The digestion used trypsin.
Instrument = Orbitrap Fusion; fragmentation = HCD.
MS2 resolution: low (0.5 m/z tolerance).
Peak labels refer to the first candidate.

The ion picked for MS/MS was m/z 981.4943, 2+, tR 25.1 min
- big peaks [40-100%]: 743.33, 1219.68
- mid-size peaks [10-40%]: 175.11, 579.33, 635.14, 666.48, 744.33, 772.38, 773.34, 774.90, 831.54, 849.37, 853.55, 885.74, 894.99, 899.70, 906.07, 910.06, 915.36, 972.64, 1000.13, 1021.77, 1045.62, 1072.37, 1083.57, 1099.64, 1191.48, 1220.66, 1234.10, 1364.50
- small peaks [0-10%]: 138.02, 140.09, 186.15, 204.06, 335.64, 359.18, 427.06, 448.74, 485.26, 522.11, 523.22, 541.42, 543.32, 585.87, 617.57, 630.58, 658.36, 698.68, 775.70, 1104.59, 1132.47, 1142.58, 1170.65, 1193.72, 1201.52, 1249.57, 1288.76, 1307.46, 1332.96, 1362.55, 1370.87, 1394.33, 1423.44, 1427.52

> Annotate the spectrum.
175.11 (y1), 743.33 (y9), 1083.57 (y12), 1170.65 (y13), 585.87 (y13++), 774.90 (y17++), 485.26 (b5), 1104.59 (b11), 1219.68 (b12), 1201.52 (b12-H2O), 186.15 (a2), 972.64 (prec-H2O++), 744.33 (y9 isotope), 1220.66 (b12 isotope)

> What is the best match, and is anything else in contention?
NVAEALGHSPKDPGGGGGSVR
Certainty: near certain

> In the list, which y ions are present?
y1, y9, y12, y13 and y17.

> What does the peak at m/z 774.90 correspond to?
Ion: y17++. m/z: 774.90. Corresponds to the last 17 residues (ALGHSPKDPGGGGGSVR), charge 2+.

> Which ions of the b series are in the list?
b5, b11 and b12.